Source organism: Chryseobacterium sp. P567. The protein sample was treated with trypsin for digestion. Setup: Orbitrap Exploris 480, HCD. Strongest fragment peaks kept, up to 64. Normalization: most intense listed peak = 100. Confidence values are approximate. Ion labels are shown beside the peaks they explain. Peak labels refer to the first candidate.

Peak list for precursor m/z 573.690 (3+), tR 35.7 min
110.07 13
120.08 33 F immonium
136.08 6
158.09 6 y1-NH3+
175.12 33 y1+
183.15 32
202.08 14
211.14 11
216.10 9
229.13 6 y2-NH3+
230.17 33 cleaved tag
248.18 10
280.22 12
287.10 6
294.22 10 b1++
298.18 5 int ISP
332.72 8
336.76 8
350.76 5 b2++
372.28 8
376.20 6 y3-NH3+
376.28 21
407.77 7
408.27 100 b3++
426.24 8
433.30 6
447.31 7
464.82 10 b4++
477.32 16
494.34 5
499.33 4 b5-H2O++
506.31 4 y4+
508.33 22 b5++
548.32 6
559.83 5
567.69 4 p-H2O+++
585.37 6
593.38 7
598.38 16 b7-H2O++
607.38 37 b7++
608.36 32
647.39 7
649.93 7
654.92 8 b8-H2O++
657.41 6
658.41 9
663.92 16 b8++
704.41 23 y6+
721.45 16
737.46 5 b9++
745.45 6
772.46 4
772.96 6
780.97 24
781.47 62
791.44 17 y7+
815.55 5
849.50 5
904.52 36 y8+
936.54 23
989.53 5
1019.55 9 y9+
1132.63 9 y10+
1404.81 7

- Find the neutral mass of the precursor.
  Neutral mass = 3 × (m/z − 1.00728) = 1718.048 Da.

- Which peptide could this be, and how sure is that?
  [TMT6plex]-K[TMT6plex]LDISPTIFAR [almost certain]

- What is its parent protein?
  YokE-like PH domain-containing protein (EU348_15935, A0A411DQD7, Chryseobacterium indologenes), residues 16 to 26.

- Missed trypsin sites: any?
  missed=1; after K1.

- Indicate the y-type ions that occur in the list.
  y1, y4, y6, y7, y8, y9 and y10.